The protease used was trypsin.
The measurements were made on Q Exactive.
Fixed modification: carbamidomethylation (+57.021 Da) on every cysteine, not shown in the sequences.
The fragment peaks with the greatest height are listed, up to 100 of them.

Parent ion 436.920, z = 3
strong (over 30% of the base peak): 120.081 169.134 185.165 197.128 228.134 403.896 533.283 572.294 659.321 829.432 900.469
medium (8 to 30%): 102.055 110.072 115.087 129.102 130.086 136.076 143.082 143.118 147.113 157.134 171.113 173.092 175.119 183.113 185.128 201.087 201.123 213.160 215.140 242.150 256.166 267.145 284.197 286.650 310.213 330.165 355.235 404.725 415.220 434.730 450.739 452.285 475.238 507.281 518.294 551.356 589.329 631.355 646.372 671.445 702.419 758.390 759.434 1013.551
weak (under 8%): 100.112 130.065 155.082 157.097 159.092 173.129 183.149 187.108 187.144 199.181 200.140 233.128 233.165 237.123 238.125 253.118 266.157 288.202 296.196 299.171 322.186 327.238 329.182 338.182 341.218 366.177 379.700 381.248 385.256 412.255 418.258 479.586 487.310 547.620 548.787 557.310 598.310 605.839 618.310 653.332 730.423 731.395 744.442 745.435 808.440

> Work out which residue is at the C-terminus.
The residue is arginine (R).

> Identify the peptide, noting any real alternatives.
VPVIAAVSPHYR (confidence 0.99)

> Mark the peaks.
110.072 imm H, 136.076 imm Y, 169.134 a2, 175.119 y1, 197.128 b2, 238.125 y3(2+), 242.150 int AAV, 256.166 int IAA, 284.197 int VIA, 286.650 y4(2+), 296.196 b3, 310.213 int PVI, 329.182 int AAVS, 330.165 y5(2+), 338.182 y2, 355.235 int VIAA, 379.700 y6(2+), 381.248 int PVIA, 403.896 y11(3+), 415.220 y7(2+), 450.739 y8(2+), 452.285 int PVIAA, 475.238 y3, 507.281 y9(2+), 551.356 b6, 572.294 y4, 659.321 y5, 758.390 y6, 829.432 y7, 900.469 y8, 1013.551 y9